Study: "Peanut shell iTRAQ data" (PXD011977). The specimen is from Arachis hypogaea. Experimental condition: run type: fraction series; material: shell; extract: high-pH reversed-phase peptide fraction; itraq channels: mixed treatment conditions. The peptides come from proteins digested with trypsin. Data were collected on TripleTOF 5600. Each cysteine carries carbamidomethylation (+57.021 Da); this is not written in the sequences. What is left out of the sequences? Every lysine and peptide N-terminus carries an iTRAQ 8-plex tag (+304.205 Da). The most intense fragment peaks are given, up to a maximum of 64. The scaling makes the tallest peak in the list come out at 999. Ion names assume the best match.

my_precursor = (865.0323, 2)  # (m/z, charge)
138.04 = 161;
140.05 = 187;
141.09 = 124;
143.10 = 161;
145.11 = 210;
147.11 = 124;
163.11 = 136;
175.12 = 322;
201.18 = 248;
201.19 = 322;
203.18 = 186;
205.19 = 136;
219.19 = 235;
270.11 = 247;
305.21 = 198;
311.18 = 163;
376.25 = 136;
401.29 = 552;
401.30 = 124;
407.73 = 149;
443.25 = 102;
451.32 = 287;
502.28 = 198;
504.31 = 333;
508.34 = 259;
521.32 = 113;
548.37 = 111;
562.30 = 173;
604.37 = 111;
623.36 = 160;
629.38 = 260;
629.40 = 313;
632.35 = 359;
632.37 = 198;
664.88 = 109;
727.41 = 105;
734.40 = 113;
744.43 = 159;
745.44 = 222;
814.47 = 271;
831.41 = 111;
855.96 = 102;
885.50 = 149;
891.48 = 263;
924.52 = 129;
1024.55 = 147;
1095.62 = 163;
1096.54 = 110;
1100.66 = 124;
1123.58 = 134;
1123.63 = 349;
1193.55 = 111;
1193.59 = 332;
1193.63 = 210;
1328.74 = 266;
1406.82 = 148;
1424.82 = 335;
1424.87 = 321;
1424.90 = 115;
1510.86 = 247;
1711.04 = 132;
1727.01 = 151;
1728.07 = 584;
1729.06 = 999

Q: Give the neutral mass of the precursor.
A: 1728.050 Da, found by subtracting 1.00728 from the m/z and multiplying the difference by 2.

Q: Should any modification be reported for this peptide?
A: None to report.

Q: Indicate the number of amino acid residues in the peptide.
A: 9 residues in total.

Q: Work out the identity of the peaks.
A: 401.29 y3; 1424.82 b7-NH3; 175.12 y1; 629.40 y5; 1328.74 b6; 891.48 y7; 305.21 whole tag; 744.43 y6; 1100.66 b4; 664.88 b6++; 727.41 y6-NH3

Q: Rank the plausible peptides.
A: TKFDIDILR (98%)

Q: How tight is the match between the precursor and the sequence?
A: That is an error of +6.1 ppm, since the calculated m/z is 865.0270.

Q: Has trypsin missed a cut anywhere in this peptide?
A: 1 missed, following K2.